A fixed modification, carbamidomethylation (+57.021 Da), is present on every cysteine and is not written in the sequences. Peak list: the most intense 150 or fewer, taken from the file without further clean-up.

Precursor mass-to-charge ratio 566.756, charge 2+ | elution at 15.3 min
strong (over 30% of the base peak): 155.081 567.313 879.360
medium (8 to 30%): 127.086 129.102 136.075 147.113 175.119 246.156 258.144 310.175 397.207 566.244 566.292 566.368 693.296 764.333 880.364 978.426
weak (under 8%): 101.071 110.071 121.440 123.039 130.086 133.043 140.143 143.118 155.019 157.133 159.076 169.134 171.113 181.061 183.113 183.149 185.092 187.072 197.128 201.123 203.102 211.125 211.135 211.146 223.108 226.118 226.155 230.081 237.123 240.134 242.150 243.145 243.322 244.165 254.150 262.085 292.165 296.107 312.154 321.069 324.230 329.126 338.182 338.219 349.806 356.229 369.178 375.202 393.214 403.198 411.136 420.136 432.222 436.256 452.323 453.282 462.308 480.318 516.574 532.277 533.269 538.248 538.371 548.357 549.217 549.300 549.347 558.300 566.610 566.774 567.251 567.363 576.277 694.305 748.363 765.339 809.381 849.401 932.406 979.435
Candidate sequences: {"GPVDACTGEAR": 0.99}
Elemental formula: C44H73N15O18S; Calculated monoisotopic mass: 1131.4979 Da; Share of listed intensity explained: 33%; Backbone bonds with an ion: 10 of 10; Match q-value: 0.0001; Source protein: Plexin-A4-like (LOC116299887, A0A6P8IDP2); Position in protein: 1460-1470
Fragment matches: 175.119 (y1+) | 246.156 (y2+) | 375.202 (y3+) | 432.222 (y4+) | 533.269 (y5+) | 693.296 (y6+) | 764.333 (y7+) | 879.360 (y8+) | 978.426 (y9+) | 538.248 (y10++) | 155.081 (b2+) | 254.150 (b3+) | 369.178 (b4+) | 127.086 (a2+) | 226.155 (a3+) | 312.154 (internal PVD) | 133.043 (imm. C(cam)) | 694.305 (y6+ M+1) | 765.339 (y7+ M+1) | 880.364 (y8+ M+1) | 979.435 (y9+ M+1)

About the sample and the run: Biological source: Actinia fragacea. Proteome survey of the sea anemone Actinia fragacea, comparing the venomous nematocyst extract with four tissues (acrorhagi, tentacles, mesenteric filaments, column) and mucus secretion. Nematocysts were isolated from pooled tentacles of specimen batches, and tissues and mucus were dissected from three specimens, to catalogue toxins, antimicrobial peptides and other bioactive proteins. The sample: material: nematocysts; extract: SDT buffer protein extract, trypsin digest. The proteins were cleaved with trypsin. Acquisition instrument: Q Exactive HF.